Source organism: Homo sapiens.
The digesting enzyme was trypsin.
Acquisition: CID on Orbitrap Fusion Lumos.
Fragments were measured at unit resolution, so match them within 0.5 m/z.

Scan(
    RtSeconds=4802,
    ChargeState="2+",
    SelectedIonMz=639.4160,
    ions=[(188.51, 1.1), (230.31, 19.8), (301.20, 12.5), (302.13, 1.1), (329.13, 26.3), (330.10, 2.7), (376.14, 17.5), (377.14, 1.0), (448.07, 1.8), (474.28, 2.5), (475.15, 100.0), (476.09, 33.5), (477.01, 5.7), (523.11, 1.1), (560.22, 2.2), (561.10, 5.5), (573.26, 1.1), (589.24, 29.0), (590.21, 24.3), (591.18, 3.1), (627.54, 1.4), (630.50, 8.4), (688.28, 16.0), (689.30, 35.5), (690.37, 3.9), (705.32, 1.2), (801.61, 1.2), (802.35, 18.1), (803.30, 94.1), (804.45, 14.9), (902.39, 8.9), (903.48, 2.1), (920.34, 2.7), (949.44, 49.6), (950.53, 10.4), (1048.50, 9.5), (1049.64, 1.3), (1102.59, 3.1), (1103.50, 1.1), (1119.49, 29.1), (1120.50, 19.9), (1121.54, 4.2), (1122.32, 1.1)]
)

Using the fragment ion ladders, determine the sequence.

The neutral mass calculated from the precursor m/z 639.4160 and charge 2+ is 1276.817 Da.

We read the y series from the C-terminus, starting from water plus a proton (19.018):
y1 376.14: +357.12 = K(+229.16)
y2 475.15: +99.01 = V
y3 590.21: +115.06 = D
y4 689.30: +99.09 = V
y5 802.35: +113.05 = L/I
y6 949.44: +147.09 = F
Going from the last y ion to the whole peptide (MH+): 328.38 = V with the terminal +229.16

For the b series, read from the N-terminus and start from a proton (1.007):
b1 329.13: +328.12 = V with the terminal +229.16
b3 589.24: +260.11 = a gap, perhaps E + M, or F + L/I, or L/I + M(+15.99), or P + Y
b4 688.28: +99.04 = V
b5 803.30: +115.02 = D
b6 902.39: +99.09 = V
Step from the final b ion to the whole peptide (MH+ - H2O): 357.42 = K(+229.16)

Peptide match (+229.16)-VFIVDVK(+229.16); calc. mass 1276.816 Da. The mass differences alone cannot distinguish L from I.

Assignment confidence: high, 99%
Peak identities: 376.14 y1, 475.15 y2, 590.21 y3, 689.30 y4, 802.35 y5, 949.44 y6, 329.13 b1, 589.24 b3, 688.28 b4, 803.30 b5, 902.39 b6, 301.20 a1, 561.10 a3, 630.50 precursor-18^2, 377.14 y1 iso1, 591.18 y3 iso1, 690.37 y4 iso1, 804.45 b5 iso1, 903.48 b6 iso1, 950.53 y6 iso1